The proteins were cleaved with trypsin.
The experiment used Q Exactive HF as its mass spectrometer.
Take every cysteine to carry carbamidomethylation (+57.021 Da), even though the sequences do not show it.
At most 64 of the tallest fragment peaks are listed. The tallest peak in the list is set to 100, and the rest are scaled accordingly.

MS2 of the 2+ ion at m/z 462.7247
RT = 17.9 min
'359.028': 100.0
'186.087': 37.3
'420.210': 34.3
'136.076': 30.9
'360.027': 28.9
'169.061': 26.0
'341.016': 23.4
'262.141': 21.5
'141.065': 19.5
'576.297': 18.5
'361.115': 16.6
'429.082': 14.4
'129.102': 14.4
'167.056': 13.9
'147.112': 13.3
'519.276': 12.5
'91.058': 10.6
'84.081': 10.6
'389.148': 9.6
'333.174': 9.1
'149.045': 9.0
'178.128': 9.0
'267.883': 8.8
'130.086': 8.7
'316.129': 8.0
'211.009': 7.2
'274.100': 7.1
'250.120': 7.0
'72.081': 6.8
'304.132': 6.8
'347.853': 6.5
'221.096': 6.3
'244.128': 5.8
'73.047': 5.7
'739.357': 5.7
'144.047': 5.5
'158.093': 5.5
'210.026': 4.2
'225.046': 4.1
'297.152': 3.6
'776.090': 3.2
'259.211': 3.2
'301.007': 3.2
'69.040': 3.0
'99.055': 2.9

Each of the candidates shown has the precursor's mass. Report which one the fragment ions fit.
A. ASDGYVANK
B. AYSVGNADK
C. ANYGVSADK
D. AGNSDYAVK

Choice C (ANYGVSADK).

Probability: 0.99
Peak labels: {"b2": 186.087, "y4": 420.210, "imm(Y)": 136.076, "b2-NH3": 169.061, "y2": 262.141, "y6": 576.297, "y1-H2O": 129.102, "y1": 147.112, "y5": 519.276, "imm(K-NH3)": 84.081, "b4-NH3": 389.148, "y3": 333.174, "y1-NH3": 130.086, "int(SAD)": 274.100, "imm(V)": 72.081, "y2-H2O": 244.128, "y7": 739.357, "a2": 158.093}